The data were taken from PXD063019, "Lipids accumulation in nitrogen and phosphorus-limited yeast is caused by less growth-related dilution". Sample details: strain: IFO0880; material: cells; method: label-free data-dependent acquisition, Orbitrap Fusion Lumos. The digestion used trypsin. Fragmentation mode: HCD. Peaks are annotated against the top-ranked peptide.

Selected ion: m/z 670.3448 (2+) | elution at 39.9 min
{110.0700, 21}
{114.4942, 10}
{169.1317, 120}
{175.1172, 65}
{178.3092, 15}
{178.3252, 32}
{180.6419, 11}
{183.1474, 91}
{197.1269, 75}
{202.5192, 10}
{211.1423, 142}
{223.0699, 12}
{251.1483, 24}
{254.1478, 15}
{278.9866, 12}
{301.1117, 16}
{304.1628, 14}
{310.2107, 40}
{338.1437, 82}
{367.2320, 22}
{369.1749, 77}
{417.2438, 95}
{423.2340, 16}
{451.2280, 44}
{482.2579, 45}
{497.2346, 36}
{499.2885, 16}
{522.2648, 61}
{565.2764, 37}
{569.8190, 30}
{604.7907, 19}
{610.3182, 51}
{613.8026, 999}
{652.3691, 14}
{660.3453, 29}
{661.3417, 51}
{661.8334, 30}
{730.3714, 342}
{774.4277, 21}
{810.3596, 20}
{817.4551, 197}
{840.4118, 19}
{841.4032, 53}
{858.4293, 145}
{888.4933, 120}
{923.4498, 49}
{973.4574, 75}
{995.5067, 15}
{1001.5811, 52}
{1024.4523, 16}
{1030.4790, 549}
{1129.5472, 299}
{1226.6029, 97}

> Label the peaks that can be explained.
169.1317: PV-CO internal | 175.1172: y1+ | 183.1474: a2+ | 197.1269: PV internal | 211.1423: b2+ | 254.1478: PVG internal | 301.1117: GDQ internal | 304.1628: y2+ | 310.2107: b3+ | 367.2320: b4+ | 369.1749: PVGD internal | 417.2438: y3+ | 482.2579: b5+ | 497.2346: PVGDQ internal | 565.2764: y10++ | 604.7907: y11-H2O++ | 610.3182: b6+ | 613.8026: y11++ | 661.3417: precursor-H2O++ | 661.8334: precursor-NH3++ | 730.3714: y6+ | 840.4118: y7-H2O+ | 841.4032: y7-NH3+ | 858.4293: y7+ | 923.4498: b9+ | 973.4574: y8+ | 1030.4790: y9+ | 1129.5472: y10+ | 1226.6029: y11+

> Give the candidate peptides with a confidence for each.
IPVGDQPTDIER
Probability: 99%

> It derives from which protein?
dynamin GTPase (FGENESH: predicted gene_9.12, A0A0K3CK64, Rhodotorula toruloides), residues 178 to 189 (other genes whose proteins hold it: 2).

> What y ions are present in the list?
y1, y2, y3, y6, y7, y8, y9, y10 and y11.

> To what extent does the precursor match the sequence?
The mass error is -2.2 ppm, as the calculated m/z is 670.3462.